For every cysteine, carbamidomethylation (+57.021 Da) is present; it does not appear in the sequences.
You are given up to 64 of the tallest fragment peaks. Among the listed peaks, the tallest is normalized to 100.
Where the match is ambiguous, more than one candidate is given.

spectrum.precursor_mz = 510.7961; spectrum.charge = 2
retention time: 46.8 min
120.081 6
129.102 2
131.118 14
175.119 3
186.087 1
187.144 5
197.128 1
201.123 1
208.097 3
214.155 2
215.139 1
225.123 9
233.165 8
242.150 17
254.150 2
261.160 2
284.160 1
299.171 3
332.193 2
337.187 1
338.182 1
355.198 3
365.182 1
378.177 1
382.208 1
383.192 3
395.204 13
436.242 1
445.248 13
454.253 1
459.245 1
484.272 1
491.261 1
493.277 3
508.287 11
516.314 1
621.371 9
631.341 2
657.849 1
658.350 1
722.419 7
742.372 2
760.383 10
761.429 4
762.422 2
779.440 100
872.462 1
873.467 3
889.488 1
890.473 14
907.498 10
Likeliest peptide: LQGTLLGYR
Confidence: confident, 99%
Modifications: none
Mass error: +1.2 ppm
Intensity explained: 76%
Source protein: Tyrosine-protein kinase receptor UFO (AXL, P30530)
Organism: Homo sapiens
Observed mass: 1019.578 Da
Peptide ends: one end was not made by the enzyme
Annotation:
175.119	y1
186.087	internal QG
187.144	internal TL-CO
197.128	internal TL-H2O
214.155	a2
215.139	internal TL
225.123	b2-NH3
242.150	b2
299.171	b3
338.182	y2
378.177	y3-NH3
382.208	b4-H2O
383.192	b4-NH3
395.204	y3
445.248	y8-H2O²⁺
454.253	y8²⁺
491.261	y4-NH3
508.287	y4
621.371	y5
722.419	y6
761.429	y7-H2O
779.440	y7
889.488	y8-H2O
890.473	y8-NH3
907.498	y8

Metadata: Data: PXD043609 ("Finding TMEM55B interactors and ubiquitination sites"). Sample origin: Homo sapiens. Sample details: strain: U2OS; material: cells; genotype: overexpression of TMEM55B-GFP; extract: GFP immunoprecipitation, gel bands. Proteolytic enzyme: trypsin. Instrument used: Orbitrap Fusion Lumos. Fragmentation used: HCD.